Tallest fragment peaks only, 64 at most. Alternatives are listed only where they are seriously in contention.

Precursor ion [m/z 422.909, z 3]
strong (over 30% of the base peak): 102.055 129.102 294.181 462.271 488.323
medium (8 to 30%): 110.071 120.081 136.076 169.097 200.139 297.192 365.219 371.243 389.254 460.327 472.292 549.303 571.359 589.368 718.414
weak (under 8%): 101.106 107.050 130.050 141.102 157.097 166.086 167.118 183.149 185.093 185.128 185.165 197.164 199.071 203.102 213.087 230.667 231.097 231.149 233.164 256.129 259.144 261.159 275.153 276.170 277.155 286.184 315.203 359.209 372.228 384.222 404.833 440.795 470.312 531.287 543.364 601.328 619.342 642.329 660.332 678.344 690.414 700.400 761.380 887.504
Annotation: 101.106 is a1 | 102.055 is Imm-E | 120.081 is Imm-F | 141.102 is int. PA-CO | 157.097 is int. SP-CO | 166.086 is y1 | 169.097 is int. PA | 185.093 is int. SP | 200.139 is int. AK | 203.102 is int. TE-CO | 213.087 is int. TE-H2O | 231.097 is int. TE | 233.164 is int. FL-CO | 256.129 is int. SPA | 259.144 is b2-NH3 | 261.159 is int. FL | 275.153 is y5(2+) | 276.170 is b2 | 277.155 is y2-NH3 | 286.184 is b5-H2O(2+) | 294.181 is y2 | 297.192 is int. PAK | 365.219 is y3 | 371.243 is b3-H2O | 372.228 is b3-NH3 | 384.222 is int. SPAK | 389.254 is b3 | 460.327 is a4 | 462.271 is y4 | 470.312 is b4-H2O | 488.323 is b4 | 531.287 is y5-H2O | 549.303 is y5 | 571.359 is b5-H2O | 589.368 is b5 | 660.332 is y6-H2O | 678.344 is y6 | 690.414 is a6 | 700.400 is b6-H2O | 718.414 is b6 | 761.380 is y7-H2O
Proposed peptide: KFLVTESPAKF - firm
Modified residues: none | Theoretical neutral mass: 1265.7020 Da | Intensity explained: 74% | Backbone bonds with an ion: 9 of 10 | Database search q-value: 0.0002 | Protein: Ras association domain-containing protein 3 (RASSF3, Q86WH2) | Protein positions: 131-141 | Order not shown by the fragments: K1-F2

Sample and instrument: Source species: Homo sapiens. Recorded for this sample: extract: MHC class I immunoprecipitated peptides. Peptides analyzed as is, no protease digest. The measurements were made on orbitrap.